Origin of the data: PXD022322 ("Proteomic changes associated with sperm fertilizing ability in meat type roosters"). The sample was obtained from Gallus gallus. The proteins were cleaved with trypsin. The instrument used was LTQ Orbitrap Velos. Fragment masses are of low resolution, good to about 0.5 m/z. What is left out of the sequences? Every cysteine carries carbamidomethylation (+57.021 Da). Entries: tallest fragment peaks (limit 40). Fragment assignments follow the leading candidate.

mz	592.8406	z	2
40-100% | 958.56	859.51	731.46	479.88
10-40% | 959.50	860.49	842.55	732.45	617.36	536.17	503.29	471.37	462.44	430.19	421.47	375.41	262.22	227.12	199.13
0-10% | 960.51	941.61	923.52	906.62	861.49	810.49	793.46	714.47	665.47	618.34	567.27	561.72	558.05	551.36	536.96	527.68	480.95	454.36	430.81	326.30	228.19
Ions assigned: y(2) +SR (262.22) | y(3) +L (375.41) | y(4) +Q (503.29) | y(5) +N (617.36) | y(6) +N (731.46) | y(7) +Q (859.51) | y(7)++ (430.19) | y(8) +V (958.56) | y(8)++ (479.88) | b(2) +LL (227.12) | b(3) +V (326.30) | b(4) +Q (454.36) | b(7) +NNQ (810.49) | b(8) +L (923.52) | y(6)-NH3 (714.47) | y(7)-NH3 (842.55) | y(7)-H2O++ (421.47) | y(8)-NH3 (941.61) | b(5)-NH3 (551.36) | b(6)-NH3 (665.47) | b(7)-NH3 (793.46) | b(8)-NH3 (906.62) | a(2) (199.13) | y(5) isotope (618.34) | y(6) isotope (732.45) | y(7) isotope (860.49) | y(8) isotope (959.50)
Interpretation: LLVQNNQLSR
Match confidence: 0.99
Modifications: none
Calculated mass: 1183.6673 Da
Matched intensity: 85%
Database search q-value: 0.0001
Source protein: Leucine rich repeats and IQ motif containing 4 (LRRIQ4, A0A8V0YRH2)
Organism: Gallus gallus
Precursor neutral mass: 1183.667 Da